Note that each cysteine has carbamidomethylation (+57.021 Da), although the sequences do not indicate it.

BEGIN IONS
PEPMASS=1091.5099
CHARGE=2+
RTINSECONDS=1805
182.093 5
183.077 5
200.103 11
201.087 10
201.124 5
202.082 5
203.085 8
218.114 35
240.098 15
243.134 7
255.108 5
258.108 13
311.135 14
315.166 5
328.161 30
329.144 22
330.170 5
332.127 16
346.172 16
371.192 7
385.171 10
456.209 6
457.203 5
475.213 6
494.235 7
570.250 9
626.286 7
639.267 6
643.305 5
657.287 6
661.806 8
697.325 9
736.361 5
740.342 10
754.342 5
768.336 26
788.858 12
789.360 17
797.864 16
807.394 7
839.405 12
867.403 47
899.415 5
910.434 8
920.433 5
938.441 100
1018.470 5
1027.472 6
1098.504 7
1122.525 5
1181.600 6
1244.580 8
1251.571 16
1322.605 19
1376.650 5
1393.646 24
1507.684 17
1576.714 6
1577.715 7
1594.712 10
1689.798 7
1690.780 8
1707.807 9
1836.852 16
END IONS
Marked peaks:
218.114,y2
346.172,y3
475.213,y4
1244.580,y12
203.085,b2
332.127,b3
768.336,b7
867.403,b8
938.441,b9
1122.525,b11
1251.571,b12
626.286,b12++
1322.605,b13
661.806,b13++
1393.646,b14
697.325,b14++
1507.684,b15
754.342,b15++
1594.712,b16
797.864,b16++
1707.807,b17
1836.852,b18
1018.470,b20++
200.103,y2-H2O
201.087,y2-NH3
328.161,y3-H2O
329.144,y3-NH3
457.203,y4-H2O
920.433,b9-H2O
1576.714,b16-H2O
788.858,b16-H2O++
1689.798,b17-H2O
1690.780,b17-NH3
740.342,a7
839.405,a8
201.124,internal SL
202.082,internal NS
240.098,internal EQ-H2O
243.134,internal EI
258.108,internal EQ
315.166,internal NSL
371.192,internal LEQ
385.171,internal APSE
456.209,internal PSEAA
570.250,internal PSEAAN
789.360,b16-H2O++ iso1
1577.715,b16-H2O iso1
Best candidate: MAEIGEHVAPSEAANSLEQAQ [99%]
Modified residues: none; Formula: C90H144N26O35S; Precursor error: +2.0 ppm; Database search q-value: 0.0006; Source protein: Multifunctional protein CAD (CAD, P27708); Position in protein: 522-542; Taxon: Homo sapiens; Cleavage: one end was not made by the enzyme

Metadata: Sample from Homo sapiens. The sample: strain: HEK293T; material: cell lysate; genotype: overexpression of Flag-tagged CAD; treatment: HSV-1 infection. Peptides were produced with trypsin as the protease. Peptides were fragmented with HCD and the spectra were recorded on Q Exactive.